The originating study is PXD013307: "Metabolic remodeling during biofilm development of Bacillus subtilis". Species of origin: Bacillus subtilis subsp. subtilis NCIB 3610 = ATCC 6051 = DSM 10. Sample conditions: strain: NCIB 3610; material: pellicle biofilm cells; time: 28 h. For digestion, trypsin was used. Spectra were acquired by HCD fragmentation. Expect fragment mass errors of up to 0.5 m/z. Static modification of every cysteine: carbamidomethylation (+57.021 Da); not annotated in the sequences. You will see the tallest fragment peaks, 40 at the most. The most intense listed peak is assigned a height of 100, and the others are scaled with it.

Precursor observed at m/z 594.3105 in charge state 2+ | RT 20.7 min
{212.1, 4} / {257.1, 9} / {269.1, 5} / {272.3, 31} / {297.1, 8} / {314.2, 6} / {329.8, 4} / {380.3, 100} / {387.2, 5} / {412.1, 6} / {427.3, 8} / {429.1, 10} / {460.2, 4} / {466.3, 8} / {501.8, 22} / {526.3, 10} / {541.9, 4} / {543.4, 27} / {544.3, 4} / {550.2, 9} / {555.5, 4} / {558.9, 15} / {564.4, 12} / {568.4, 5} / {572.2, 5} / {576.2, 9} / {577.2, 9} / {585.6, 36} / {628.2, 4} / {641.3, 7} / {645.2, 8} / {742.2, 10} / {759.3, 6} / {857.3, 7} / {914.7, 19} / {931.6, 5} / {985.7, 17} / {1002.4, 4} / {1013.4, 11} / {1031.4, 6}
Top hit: ANAGDTDVLRR, almost certain, 99%
Modifications: none
Calculated monoisotopic mass: 1186.6054 Da
Explained intensity: 65%
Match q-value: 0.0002
Protein: Carbamoyl phosphate synthase pyrimidine-specific large chain (pyrAB, P25994)
Species: Bacillus subtilis
Precursor neutral mass: 1186.606 Da
Residues the ladder does not order: G4-D5, V8-L9
Ion assignments: y4 (543.4); y5++ (329.8); y6 (759.3); y6++ (380.3); y8++ (466.3); y9 (1002.4); y9++ (501.8); y10++ (558.9); b3 (257.1); b5 (429.1); b7 (645.2); b9 (857.3); b10 (1013.4); y3-NH3 (427.3); y4-NH3 (526.3); y5-NH3 (641.3); b4-NH3 (297.1); b5-NH3 (412.1); b7-NH3 (628.2); precursor-H2O++ (585.6); y4 isotope (544.3)